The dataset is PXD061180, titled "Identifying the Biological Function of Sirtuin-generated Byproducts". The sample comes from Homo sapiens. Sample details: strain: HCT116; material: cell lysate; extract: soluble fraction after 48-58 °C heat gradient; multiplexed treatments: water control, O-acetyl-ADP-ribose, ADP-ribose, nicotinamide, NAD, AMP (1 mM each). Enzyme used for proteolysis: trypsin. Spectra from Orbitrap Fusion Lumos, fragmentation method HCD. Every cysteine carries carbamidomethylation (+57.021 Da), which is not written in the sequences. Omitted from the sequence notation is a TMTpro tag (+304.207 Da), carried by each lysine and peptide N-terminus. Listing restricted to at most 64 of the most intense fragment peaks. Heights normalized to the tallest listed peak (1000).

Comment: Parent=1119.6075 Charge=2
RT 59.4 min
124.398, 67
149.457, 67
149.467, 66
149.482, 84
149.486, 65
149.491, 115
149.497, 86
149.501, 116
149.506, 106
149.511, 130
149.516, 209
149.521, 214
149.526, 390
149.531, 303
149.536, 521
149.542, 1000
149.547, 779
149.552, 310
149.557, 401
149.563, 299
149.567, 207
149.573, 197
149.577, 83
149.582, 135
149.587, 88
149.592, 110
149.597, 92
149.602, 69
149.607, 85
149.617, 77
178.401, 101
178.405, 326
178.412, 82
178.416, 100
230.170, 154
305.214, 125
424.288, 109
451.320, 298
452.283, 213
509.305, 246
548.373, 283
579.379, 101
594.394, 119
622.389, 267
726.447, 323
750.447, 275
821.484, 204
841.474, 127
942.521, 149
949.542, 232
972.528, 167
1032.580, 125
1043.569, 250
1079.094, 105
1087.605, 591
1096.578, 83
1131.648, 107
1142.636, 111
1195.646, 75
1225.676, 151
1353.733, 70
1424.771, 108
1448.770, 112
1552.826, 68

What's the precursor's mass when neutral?
M = (m/z − 1.00728) × 2 = 2237.200 Da.

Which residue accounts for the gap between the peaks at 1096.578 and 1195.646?
The match is valine (V): gap 99.068, residue mass 99.068.

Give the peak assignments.
451.32 y1 +K, 579.38 y2 +Q, 726.45 y3 +F, 841.47 y4 +D, 942.52 y5 +T, 1043.57 y6 +T, 1142.64 y7 +V, 452.28 b1 +F, 509.31 b2 +G, 622.39 b3 +I, 750.45 b4 +Q, 821.48 b5 +A, 949.54 b6 +Q, 1096.58 b7 +M[Oxidation], 1195.65 b8 +V, 1225.68 y8-CH4SO, 1353.73 y9-CH4SO, 1424.77 y10-CH4SO, 1552.83 y11-CH4SO, 1032.58 b7-CH4SO, 1131.65 b8-CH4SO, 1448.77 b11-CH4SO, 424.29 a1, 594.39 a3, 1087.61 p-CH4SO++, 305.21 intact tag

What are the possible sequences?
FGIQAQM[Oxidation]VTTDFQK
Confidence: 0.99

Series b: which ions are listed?
b1, b2, b3, b4, b5, b6, b7 and b8.

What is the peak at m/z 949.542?
m/z 949.542 is assigned as b6, that is, the first 6 residues (FGIQAQ), charge 1+.

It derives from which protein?
Proteasome subunit beta type-3 (PSMB3, P49720), residues 28 to 41.

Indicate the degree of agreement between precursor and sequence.
Using the theoretical m/z of 1119.6078, one obtains an error of -0.3 ppm.